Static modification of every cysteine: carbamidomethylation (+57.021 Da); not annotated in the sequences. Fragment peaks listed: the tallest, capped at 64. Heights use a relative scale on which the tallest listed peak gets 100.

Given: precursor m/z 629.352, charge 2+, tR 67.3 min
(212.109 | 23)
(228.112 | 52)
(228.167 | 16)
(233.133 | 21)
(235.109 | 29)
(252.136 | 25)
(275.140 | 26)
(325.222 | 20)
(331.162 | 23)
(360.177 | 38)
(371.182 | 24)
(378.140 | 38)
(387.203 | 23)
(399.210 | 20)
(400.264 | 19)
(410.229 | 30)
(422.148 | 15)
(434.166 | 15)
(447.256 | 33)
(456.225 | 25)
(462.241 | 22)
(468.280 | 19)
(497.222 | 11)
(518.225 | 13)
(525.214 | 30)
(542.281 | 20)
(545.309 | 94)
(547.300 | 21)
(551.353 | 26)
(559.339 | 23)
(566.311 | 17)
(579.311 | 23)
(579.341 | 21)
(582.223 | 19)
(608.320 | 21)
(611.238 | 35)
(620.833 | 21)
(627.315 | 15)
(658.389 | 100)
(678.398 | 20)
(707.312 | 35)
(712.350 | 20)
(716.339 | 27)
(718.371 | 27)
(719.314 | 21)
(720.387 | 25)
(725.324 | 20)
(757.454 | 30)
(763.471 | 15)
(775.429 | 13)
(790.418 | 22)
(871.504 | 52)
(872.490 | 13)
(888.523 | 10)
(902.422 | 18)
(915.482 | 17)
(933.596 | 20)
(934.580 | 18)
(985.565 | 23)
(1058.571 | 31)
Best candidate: SLWNVIADIAR (highly likely, 90%)
PTMs: none
Formula: C57H92N16O16
Theoretical neutral mass: 1256.6877 Da
Share of listed intensity explained: 21%
Backbone bonds with an ion: 4 of 10
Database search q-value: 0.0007
Neutral mass: 1256.689 Da
Stretches of unproven order: S1-W3, A7-R11
Ion assignments: 387.203 b3 | 545.309 y5 | 620.833 precursor-NH3 2+ | 658.389 y6 | 757.454 y7 | 871.504 y8

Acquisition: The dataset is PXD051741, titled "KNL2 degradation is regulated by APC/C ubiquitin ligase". Species of origin: Arabidopsis thaliana. Recorded for this sample: extract: IgG bead affinity purification, in-gel tryptic digest. The sample was digested using trypsin. Mass spectrometer used: maXis.